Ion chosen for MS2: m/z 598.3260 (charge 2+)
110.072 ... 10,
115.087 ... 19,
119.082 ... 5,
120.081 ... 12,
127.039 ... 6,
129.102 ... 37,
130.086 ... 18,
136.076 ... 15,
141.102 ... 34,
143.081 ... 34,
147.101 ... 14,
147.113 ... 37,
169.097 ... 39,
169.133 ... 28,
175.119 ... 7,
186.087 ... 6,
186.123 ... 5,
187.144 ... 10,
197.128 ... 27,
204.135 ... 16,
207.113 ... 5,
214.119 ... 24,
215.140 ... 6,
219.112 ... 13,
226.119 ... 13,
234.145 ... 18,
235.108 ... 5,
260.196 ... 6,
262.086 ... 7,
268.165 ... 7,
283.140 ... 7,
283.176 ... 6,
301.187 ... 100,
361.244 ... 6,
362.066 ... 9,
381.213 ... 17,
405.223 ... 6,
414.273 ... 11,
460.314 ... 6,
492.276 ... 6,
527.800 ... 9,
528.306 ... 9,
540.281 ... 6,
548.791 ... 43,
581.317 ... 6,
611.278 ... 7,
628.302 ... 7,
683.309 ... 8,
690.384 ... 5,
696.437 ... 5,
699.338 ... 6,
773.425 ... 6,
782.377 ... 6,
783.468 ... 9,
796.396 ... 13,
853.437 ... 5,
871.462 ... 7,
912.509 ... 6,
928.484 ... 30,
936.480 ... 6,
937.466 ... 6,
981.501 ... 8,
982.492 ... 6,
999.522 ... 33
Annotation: 301.187 y3, 548.791 y12 2+, 169.097 internal-PA, 147.113 y1, 129.102 y1-H2O, 141.102 internal-PA-CO, 999.522 y11, 928.484 y10, 169.133 a2, 197.128 b2, 130.086 y1-NH3, 204.135 y2, 226.119 internal-PAG, 414.273 y4, 268.165 b3, 871.462 y9, 283.140 internal-PAGG, 540.281 y12-NH3 2+, 982.492 y11-NH3, 186.087 internal-AN, 782.377 b9, 283.176 y3-H2O, 186.123 y2-H2O
Matches:
#1 VPAGGSQANLPGK | very high
Modifications: none
Elemental formula: C51H86N16O17
Monoisotopic mass: 1194.6357 Da
Error: +1.5 ppm
Intensity explained: 57%
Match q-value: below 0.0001
Source protein: Flagellar associated protein (CHLRE_02g077750v5, A0A2K3E094)
Position in protein: 707-719

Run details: Taxonomy: Chlamydomonas reinhardtii. Conditions of this sample: strain: 21gr (CC-1690, mt+); genotype: wild type; material: cilia. The proteins underwent trypsin digestion. Recorded with HCD fragmentation (instrument: Q Exactive HF).